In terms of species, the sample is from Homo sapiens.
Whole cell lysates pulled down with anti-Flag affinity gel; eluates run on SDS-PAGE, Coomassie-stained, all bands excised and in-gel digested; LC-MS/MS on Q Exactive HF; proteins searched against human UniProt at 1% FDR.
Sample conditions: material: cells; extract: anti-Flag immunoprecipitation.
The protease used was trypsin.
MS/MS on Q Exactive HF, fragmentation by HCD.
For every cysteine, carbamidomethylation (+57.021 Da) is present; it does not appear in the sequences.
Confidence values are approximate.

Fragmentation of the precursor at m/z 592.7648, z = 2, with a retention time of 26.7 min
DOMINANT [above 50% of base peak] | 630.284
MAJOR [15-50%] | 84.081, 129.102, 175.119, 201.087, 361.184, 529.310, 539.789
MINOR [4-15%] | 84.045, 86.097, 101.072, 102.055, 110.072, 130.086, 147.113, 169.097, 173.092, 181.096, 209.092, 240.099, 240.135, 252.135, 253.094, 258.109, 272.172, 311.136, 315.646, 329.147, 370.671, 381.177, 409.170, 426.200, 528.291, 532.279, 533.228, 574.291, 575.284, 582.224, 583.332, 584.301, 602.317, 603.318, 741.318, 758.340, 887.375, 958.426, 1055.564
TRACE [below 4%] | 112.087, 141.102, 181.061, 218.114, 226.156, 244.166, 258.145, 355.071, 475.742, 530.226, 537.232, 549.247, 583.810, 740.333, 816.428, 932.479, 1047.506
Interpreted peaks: 175.119 [y1 +R] | 361.184 [y3 +GE] | 533.228 [y5 +GD] | 630.284 [y6 +P] | 315.646 [y6²⁺] | 758.340 [y7 +Q] | 887.375 [y8 +E] | 958.426 [y9 +A] | 258.109 [y5-H2O²⁺] | 740.333 [y7-H2O] | 741.318 [y7-NH3] | 370.671 [y7-H2O²⁺] | 209.092 [b2-H2O] | 409.170 [b4-H2O] | 537.232 [b5-H2O] | 102.055 [a1] | 311.136 [AEQ-H2O internal] | 329.147 [AEQ internal] | 426.200 [PAEQ internal] | 84.045 [imm. E-H2O] | 101.072 [imm. Q] | 112.087 [imm. R-NH3]
Likeliest peptide: EPAEQPGDGER
Assignment confidence: 0.99
Not ruled out: none close
Modifications: none
Molecular formula: C47H73N15O21
Mass error: +3.8 ppm
Bonds covered: 7 of 10
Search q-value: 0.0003
Order not fixed by the main ion series: E1-P2, G7-D8, G9-E10